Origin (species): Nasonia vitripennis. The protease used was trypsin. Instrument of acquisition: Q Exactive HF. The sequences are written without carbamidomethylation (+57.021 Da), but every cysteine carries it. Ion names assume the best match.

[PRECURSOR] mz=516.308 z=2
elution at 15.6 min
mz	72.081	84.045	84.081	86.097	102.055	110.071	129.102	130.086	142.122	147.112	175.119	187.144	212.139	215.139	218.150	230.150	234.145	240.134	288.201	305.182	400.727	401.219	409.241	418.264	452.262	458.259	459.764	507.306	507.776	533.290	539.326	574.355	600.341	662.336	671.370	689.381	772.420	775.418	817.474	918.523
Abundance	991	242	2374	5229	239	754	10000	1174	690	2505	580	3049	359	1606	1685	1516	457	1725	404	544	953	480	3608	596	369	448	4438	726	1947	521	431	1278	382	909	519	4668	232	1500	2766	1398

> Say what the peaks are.
y1 (147.112) | y2 (218.150) | y4 (418.264) | y6 (574.355) | y7 (689.381) | y8 (817.474) | y8^2+ (409.241) | y9 (918.523) | y9^2+ (459.764) | b2 (215.139) | b4 (458.259) | y1-H2O (129.102) | y1-NH3 (130.086) | y7-H2O (671.370) | y8-NH3^2+ (400.727) | a2 (187.144) | parent-H2O^2+ (507.306) | TK-H2O internal (212.139) | TK internal (230.150) | immonium V (72.081) | immonium K-NH3 (84.081) | immonium L/I (86.097)

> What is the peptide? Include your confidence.
1. ITKDGVTVAK, firm
Likely co-fragmented peptide: EKLEEVASK/2 at m/z 516.78, with y2 (234.145) | y3 (305.182) | y5 (533.290) | y6 (662.336) | y7 (775.418)